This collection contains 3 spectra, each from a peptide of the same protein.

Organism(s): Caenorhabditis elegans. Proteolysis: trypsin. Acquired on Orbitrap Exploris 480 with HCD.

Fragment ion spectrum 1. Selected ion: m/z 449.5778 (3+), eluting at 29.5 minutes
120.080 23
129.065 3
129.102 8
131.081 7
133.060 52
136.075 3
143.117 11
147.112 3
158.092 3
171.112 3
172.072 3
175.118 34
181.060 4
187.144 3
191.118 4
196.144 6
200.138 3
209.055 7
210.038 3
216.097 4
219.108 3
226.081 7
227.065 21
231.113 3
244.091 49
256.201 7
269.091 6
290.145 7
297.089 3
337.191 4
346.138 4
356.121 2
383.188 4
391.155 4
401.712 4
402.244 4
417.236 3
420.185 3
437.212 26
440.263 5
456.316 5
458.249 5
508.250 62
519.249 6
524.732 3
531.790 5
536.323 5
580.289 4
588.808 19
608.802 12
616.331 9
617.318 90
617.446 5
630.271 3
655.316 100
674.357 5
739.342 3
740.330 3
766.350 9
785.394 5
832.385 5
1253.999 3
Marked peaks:
175.118	y1+ +R
402.244	y3+ +QV
337.191	y5++ +RD
401.712	y6++ +E
458.249	y7++ +L
531.790	y8++ +F
588.808	y9++ +N
617.318	y10++ +G
171.112	b2+ +IG
674.357	b6+
158.092	y1-NH3+
785.394	y6-NH3+
580.289	y9-NH3++
608.802	y10-NH3++
143.117	a2+
120.080	F immonium
Leading candidate: IGNFLERDQVR (very high)

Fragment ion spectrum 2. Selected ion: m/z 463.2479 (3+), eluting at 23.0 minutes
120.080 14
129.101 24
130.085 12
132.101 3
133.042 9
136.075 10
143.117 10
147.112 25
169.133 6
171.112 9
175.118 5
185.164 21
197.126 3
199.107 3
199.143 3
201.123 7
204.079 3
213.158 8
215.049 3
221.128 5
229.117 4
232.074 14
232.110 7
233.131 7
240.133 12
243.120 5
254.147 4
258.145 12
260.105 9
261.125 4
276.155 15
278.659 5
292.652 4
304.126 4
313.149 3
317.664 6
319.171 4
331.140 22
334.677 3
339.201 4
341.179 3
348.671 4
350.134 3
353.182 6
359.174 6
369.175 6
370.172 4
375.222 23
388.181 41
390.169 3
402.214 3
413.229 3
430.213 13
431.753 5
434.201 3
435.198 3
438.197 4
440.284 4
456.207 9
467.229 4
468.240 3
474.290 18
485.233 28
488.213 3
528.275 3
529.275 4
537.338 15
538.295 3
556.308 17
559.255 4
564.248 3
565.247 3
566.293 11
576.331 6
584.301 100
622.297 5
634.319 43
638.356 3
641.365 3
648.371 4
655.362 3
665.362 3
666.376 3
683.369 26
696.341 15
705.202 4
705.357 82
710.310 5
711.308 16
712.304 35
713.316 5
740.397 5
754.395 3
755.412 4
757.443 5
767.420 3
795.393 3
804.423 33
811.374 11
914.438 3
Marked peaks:
147.112	y1+ +K
276.155	y2+ +E
375.222	y3+ +V
474.290	y4+ +V
634.319	y5+ +C[Carbamidomethyl]
317.664	y5++
705.357	y6+ +A
353.182	y6++
804.423	y7+ +V
388.181	b4+
485.233	b5+ +P
243.120	b5++
584.301	b6+ +V
292.652	b6++
683.369	b7+ +V
914.438	b9+ +AC[Carbamidomethyl]
129.101	y1-H2O+
130.085	y1-NH3+
258.145	y2-H2O+
199.107	b2-NH3+
313.149	b3-H2O+
370.172	b4-H2O+
566.293	b6-H2O+
665.362	b7-H2O+
556.308	a6+
143.117	internal VA-CO
169.133	internal PV-CO
171.112	internal VA
197.126	internal PV
199.143	internal VV
201.123	internal VE-CO
204.079	internal AC[Carbamidomethyl]-CO
229.117	internal VE
232.074	internal AC[Carbamidomethyl]
232.110	internal C[Carbamidomethyl]V-CO
254.147	internal GPV
260.105	internal C[Carbamidomethyl]V
331.140	internal VAC[Carbamidomethyl]
359.174	internal C[Carbamidomethyl]VV
369.175	internal DGPV
430.213	internal VVAC[Carbamidomethyl]
488.213	internal C[Carbamidomethyl]VVE
133.042	C(cam) immonium
Leading candidate: KSDGPVVAC[Carbamidomethyl]VVEK (very high)

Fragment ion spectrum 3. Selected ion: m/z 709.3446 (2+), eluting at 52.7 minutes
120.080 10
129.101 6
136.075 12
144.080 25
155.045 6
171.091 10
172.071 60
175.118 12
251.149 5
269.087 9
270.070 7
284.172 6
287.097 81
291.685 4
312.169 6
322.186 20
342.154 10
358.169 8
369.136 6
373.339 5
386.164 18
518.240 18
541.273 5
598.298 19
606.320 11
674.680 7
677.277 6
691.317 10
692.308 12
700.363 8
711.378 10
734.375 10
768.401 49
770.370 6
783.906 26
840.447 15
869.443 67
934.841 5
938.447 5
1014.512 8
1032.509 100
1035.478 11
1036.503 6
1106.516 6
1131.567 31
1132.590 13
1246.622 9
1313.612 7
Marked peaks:
175.118	y1+ +R
322.186	y2+ +F
598.298	y4+ +FE
711.378	y5+ +I
768.401	y6+ +G
869.443	y7+ +T
1032.509	y8+ +Y
1131.567	y9+ +V
172.071	b2+ +NG
287.097	b3+ +D
386.164	b4+ +V
1014.512	y8-H2O+
155.045	b2-NH3+
269.087	b3-H2O+
270.070	b3-NH3+
369.136	b4-NH3+
358.169	a4+
120.080	F immonium
136.075	Y immonium
Leading candidate: NGDVYTGIFEFR (high)

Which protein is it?
Uncharacterized protein (C08F8.3, S6FN37).

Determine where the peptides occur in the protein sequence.
KSDGPVVACVVEK (12-24), NGDVYTGIFEFR (181-192), IGNFLERDQVR (351-361).

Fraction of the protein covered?
Residues covered: 36; residues in the protein: 415; coverage: 9%.